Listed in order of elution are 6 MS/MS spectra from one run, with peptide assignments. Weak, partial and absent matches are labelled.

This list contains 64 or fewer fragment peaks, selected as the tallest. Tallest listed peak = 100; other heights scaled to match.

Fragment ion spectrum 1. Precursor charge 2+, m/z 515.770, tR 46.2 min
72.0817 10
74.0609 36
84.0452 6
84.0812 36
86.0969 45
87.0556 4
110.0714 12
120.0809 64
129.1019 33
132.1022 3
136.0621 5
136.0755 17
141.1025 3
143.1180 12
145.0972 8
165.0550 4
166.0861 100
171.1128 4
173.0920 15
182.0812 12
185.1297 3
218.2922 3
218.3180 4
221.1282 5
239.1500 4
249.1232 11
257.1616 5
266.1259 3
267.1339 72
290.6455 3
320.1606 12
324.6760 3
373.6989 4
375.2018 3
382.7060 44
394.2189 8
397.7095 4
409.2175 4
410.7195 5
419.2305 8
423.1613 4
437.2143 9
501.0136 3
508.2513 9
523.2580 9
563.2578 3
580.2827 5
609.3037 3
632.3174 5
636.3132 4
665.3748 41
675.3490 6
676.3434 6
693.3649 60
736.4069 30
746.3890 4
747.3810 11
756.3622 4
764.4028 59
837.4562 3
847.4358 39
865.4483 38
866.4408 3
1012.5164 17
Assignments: 74.0609 imm(T), 84.0452 imm(E-H2O), 84.0812 imm(K-NH3), 86.0969 imm(L/I), 110.0714 imm(H), 120.0809 imm(F), 143.1180 internal GL-CO, 145.0972 internal AT-CO, 166.0861 y(1), 171.1128 internal GL, 173.0920 internal AT, 185.1297 internal LA, 239.1500 b(2)-H2O, 249.1232 y(2)-H2O, 257.1616 b(2), 266.1259 internal QH, 267.1339 y(2), 290.6455 b(5)(2+), 320.1606 y(3)-H2O, 373.6989 b(7)-H2O(2+), 382.7060 b(7)(2+), 394.2189 b(3), 437.2143 internal HEGL, 523.2580 b(4), 563.2578 b(5)-NH3, 580.2827 b(5), 665.3748 a(6), 675.3490 b(6)-H2O, 676.3434 b(6)-NH3, 693.3649 b(6), 736.4069 a(7), 746.3890 b(7)-H2O, 747.3810 b(7)-NH3, 756.3622 y(7)-H2O, 764.4028 b(7), 837.4562 a(8), 847.4358 b(8)-H2O, 865.4483 b(8)
Match: KQHEGLATF [confident, 99%]
Backbone bonds with an ion: 7 of 8

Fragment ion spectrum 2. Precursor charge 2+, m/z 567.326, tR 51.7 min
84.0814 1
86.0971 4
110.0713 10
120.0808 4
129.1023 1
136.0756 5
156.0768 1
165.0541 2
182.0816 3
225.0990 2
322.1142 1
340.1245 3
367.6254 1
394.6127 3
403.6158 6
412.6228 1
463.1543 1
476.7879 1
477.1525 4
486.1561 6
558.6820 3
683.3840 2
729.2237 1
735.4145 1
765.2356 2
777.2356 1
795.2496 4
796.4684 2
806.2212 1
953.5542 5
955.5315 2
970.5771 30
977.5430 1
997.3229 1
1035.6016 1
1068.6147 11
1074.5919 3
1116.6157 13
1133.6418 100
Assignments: 86.0971 imm(L/I), 136.0756 imm(Y), 182.0816 y(1), 476.7879 b(8)(2+), 683.3840 b(6), 735.4145 y(6), 796.4684 b(7), 977.5430 y(8), 1133.6418 precursor
Match: RLEGQVLRY [probable, 90%]
Backbone bonds with an ion: 5 of 8

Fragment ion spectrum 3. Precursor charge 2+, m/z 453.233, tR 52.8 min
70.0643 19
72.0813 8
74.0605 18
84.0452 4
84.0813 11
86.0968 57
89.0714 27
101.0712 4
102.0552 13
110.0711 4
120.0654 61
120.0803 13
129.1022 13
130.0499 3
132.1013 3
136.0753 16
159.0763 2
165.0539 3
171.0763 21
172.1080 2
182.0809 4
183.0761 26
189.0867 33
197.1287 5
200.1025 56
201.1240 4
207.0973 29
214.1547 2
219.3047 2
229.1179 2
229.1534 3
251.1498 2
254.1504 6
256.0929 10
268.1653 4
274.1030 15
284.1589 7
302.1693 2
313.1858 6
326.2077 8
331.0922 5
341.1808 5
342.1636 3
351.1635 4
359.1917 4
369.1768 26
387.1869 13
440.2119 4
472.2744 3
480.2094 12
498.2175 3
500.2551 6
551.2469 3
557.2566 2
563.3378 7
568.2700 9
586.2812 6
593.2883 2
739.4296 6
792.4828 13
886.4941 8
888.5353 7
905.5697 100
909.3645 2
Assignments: 74.0605 imm(T), 84.0452 imm(Q-NH3), 86.0968 imm(L/I), 101.0712 imm(Q), 102.0552 y(1)-H2O, 120.0654 y(1), 172.1080 a(2), 183.0761 b(2)-NH3, 189.0867 y(2)-H2O, 200.1025 b(2), 207.0973 y(2), 256.0929 internal DGT-H2O, 274.1030 internal DGT, 302.1693 y(3)-H2O, 313.1858 b(3), 359.1917 internal GTLS, 387.1869 internal IDGT, 568.2700 b(6)-H2O, 586.2812 b(6)
Match: AQIDGTLST [probable, 90%]
Backbone bonds with an ion: 5 of 8

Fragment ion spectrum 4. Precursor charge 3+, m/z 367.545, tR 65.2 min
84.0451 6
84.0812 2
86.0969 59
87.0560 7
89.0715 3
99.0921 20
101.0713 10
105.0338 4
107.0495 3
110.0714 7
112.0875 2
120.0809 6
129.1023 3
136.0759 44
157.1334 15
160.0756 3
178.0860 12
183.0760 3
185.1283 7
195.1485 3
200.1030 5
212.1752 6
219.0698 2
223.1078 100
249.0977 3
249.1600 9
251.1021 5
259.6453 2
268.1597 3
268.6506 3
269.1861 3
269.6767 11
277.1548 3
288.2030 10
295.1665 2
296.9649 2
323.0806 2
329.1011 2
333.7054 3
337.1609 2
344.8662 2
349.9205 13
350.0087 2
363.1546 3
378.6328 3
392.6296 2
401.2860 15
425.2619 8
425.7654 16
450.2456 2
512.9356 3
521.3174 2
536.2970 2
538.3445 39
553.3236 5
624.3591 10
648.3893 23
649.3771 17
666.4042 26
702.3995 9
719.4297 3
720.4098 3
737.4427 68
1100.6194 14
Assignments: 84.0451 imm(Q-NH3), 86.0969 imm(L/I), 101.0713 imm(Q), 110.0714 imm(H), 112.0875 imm(R-NH3), 136.0759 imm(Y), 157.1334 internal LA-CO, 185.1283 internal LA, 200.1030 internal AQ, 223.1078 a(2), 249.1600 internal YL-CO, 251.1021 b(2), 269.6767 y(4)(2+), 277.1548 internal YL, 288.2030 y(2), 333.7054 y(5)(2+), 337.1609 internal AQH, 401.2860 y(3), 425.7654 y(7)(2+), 450.2456 internal LAQH, 521.3174 y(4)-NH3, 538.3445 y(4), 649.3771 y(5)-NH3, 666.4042 y(5), 720.4098 y(6)-NH3, 737.4427 y(6), 1100.6194 precursor
Match: SYLAQHLRI [possible, 60%]; alternatively SYLAQHIRI [possible, 40%]

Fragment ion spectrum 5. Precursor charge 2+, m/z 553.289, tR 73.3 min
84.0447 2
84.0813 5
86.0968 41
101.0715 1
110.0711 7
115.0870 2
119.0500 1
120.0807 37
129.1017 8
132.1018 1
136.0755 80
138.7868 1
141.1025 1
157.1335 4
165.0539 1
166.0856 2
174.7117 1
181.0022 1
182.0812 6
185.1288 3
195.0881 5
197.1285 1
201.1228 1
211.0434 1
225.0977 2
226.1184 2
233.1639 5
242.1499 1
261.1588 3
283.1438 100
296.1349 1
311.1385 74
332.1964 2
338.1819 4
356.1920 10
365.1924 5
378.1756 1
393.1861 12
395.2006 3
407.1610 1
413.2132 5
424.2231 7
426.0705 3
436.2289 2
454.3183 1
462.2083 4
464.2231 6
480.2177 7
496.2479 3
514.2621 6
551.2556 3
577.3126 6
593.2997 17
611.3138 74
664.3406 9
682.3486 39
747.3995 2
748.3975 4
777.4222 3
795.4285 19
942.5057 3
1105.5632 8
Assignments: 86.0968 imm(L/I), 110.0711 imm(H), 120.0807 imm(F), 132.1018 y(1), 136.0755 imm(Y), 157.1335 internal IA-CO, 185.1288 internal IA, 195.0881 internal GH, 201.1228 y(2)-H2O, 225.0977 internal HS, 233.1639 internal FI-CO, 261.1588 internal FI, 283.1438 a(2), 296.1349 internal TGH, 311.1385 b(2), 332.1964 internal FIA, 338.1819 y(3)-H2O, 356.1920 y(3), 393.1861 internal PTGH, 395.2006 y(4)-H2O, 413.2132 y(4), 424.2231 b(3), 480.2177 internal PTGHS, 496.2479 y(5)-H2O, 514.2621 y(5), 593.2997 y(6)-H2O, 611.3138 y(6), 664.3406 y(7)-H2O, 682.3486 y(7), 777.4222 y(8)-H2O, 795.4285 y(8), 942.5057 y(9), 1105.5632 precursor
Match: YFIAPTGHSL [confident, 99%]
Backbone bonds with an ion: 8 of 9

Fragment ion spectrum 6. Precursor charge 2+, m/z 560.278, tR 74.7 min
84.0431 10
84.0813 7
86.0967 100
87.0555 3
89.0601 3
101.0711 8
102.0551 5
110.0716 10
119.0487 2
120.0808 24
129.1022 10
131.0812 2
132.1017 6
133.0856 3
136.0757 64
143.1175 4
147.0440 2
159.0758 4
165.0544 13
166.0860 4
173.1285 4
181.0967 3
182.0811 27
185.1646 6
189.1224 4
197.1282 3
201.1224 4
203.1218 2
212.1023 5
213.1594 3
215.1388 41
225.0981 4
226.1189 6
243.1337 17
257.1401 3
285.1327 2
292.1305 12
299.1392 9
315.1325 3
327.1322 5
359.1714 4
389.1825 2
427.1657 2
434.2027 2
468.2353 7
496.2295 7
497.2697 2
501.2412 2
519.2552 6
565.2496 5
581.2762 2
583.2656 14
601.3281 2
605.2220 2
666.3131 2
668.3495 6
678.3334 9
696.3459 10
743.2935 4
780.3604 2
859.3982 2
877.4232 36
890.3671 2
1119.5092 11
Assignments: 84.0431 imm(E-H2O), 86.0967 imm(L/I), 87.0555 imm(N), 102.0551 imm(E), 110.0716 imm(H), 120.0808 imm(F), 136.0757 imm(Y), 173.1285 internal SL-CO, 182.0811 y(1), 201.1224 internal SL, 212.1023 internal PN, 215.1388 a(2), 225.0981 internal HS, 243.1337 b(2), 257.1401 internal FH-CO, 285.1327 internal FH, 359.1714 internal PNF, 496.2295 internal PNFH, 501.2412 y(4)-H2O, 519.2552 y(4), 583.2656 internal PNFHS, 666.3131 y(5), 696.3459 internal PNFHSL, 780.3604 y(6), 859.3982 y(7)-H2O, 877.4232 y(7)
Match: IEPNFHSLY [confident, 99%]
Backbone bonds with an ion: 5 of 8

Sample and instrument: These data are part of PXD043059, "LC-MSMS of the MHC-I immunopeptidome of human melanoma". Species sampled: Homo sapiens. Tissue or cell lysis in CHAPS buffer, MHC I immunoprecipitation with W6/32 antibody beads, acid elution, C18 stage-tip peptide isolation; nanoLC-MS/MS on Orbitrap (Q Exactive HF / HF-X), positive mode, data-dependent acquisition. The spectra come from peptides that were not subjected to protease digestion.